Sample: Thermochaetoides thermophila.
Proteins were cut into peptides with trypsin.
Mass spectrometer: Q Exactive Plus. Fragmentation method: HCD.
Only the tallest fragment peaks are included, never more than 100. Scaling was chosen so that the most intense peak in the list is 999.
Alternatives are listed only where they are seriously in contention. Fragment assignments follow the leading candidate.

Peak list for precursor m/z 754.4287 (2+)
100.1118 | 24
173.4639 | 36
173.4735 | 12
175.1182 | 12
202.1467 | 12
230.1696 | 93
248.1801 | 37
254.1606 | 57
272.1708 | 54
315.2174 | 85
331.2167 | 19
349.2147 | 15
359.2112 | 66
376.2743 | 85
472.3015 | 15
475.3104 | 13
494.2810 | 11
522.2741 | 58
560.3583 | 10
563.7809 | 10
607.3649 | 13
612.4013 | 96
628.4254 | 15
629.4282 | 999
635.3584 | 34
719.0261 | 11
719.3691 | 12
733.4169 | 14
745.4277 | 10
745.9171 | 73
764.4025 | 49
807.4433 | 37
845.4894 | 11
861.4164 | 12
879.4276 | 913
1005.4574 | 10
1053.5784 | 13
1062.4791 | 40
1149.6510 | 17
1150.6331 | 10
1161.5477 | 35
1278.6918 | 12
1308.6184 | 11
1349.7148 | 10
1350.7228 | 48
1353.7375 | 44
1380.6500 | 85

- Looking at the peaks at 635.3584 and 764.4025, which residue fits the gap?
  Here the gap is 129.0441, a match for glutamate (E) with its residue mass of 129.0426.

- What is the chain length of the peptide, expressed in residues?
  Residues: 8.

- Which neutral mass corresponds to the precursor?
  The expression (m/z − 1.00728) × 2 evaluates to 1506.843 Da.

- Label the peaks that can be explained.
  y1 +K[+229.1629] at 376.2743, y3 +PR at 629.4282, y7 at 1149.6510, b1 +[+229.1629]-E at 359.2112, b2 +Y at 522.2741, b3 +I at 635.3584, b4 +E at 764.4025, b5 +D at 879.4276, y3-17 at 612.4013, b5-18 at 861.4164, a1 at 331.2167, a2 at 494.2810, a3 at 607.3649, precursor-18^2+ at 745.4277, precursor-17^2+ at 745.9171, internal-PR at 254.1606, tag ion at 230.1696

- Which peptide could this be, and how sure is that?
  [+229.1629]-EYIEDPRK[+229.1629]
Confidence: confident, 99%
Other candidates: none close